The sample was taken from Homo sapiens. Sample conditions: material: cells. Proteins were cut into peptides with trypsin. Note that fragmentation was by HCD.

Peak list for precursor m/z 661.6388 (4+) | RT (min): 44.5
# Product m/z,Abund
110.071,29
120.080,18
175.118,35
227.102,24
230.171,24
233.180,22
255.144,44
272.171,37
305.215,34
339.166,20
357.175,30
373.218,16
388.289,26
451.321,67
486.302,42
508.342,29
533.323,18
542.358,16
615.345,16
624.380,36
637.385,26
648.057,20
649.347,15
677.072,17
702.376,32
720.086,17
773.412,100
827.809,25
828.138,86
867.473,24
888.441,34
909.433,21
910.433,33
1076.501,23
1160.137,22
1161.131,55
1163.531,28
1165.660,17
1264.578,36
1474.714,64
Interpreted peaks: 175.118 y1, 272.171 y2, 373.218 y3, 486.302 y4, 615.345 y5, 702.376 y6, 773.412 y7, 888.441 y8, 1076.501 y10, 1163.531 y11, 1264.578 y12, 1474.714 y14, 542.358 b7+++, 624.380 b9+++, 648.057 b10+++, 677.072 b11+++, 720.086 b12+++, 255.144 y2-NH3, 305.215 whole tag
First choice: (tmtpro)-K(tmtpro)K(tmtpro)PLTSGMDASELTPR
Match probability: 99%
Competing matches: -
Chemical formula: C97[13C]21H202N24[15N]6O34S | Share of listed intensity explained: 51% | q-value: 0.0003 | Species: Homo sapiens | Observed mass: 2642.526 Da | Residues the ladder does not order: K1-K2, P3-L4